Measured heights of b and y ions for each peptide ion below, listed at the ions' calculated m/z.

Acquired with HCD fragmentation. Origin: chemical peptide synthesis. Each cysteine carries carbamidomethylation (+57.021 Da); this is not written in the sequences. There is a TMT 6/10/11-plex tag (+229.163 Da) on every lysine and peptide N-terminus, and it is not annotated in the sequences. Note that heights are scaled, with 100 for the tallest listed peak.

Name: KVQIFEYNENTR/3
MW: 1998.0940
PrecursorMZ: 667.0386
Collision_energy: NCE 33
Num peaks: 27
175.119 21 y(1)
276.167 6 y(2)
294.218 20 b(1)(2+)
343.752 23 b(2)(2+)
390.210 19 y(3)
407.781 100 b(3)(2+)
464.323 43 b(4)(2+)
519.252 4 y(4)
537.857 26 b(5)(2+)
587.428 6 b(1)
602.379 48 b(6)(2+)
633.295 9 y(5)
683.910 14 b(7)(2+)
686.497 3 b(2)
740.932 14 b(8)(2+)
796.358 16 y(6)
805.453 11 b(9)(2+)
814.555 3 b(3)
862.475 4 b(10)(2+)
912.998 6 b(11)(2+)
925.401 11 y(7)
927.639 2 b(4)
1072.469 18 y(8)
1074.708 1 b(5)
1185.553 7 y(9)
1313.612 4 y(10)
1412.680 2 y(11)

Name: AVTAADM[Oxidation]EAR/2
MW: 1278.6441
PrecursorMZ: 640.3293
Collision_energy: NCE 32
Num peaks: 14
175.119 41 y(1)
246.156 83 y(2)
301.207 33 b(1)
400.276 29 b(2)
501.323 17 b(3)
522.234 48 y(4)
572.361 14 b(4)
643.398 19 b(5)
758.425 100 b(6)
880.383 11 y(8)
905.460 8 b(7)
979.451 13 y(9)
1034.503 18 b(8)
1105.540 7 b(9)

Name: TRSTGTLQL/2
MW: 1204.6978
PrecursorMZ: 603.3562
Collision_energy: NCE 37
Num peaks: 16
132.102 13 y(1)
260.160 17 y(2)
331.218 3 b(1)
338.203 4 b(4)(2+)
366.714 4 b(5)(2+)
373.245 1 y(3)
417.238 35 b(6)(2+)
473.780 44 b(7)(2+)
474.292 25 y(4)
487.319 4 b(2)
537.809 100 b(8)(2+)
574.351 1 b(3)
732.420 2 b(5)
833.468 14 b(6)
946.552 19 b(7)
1074.610 3 b(8)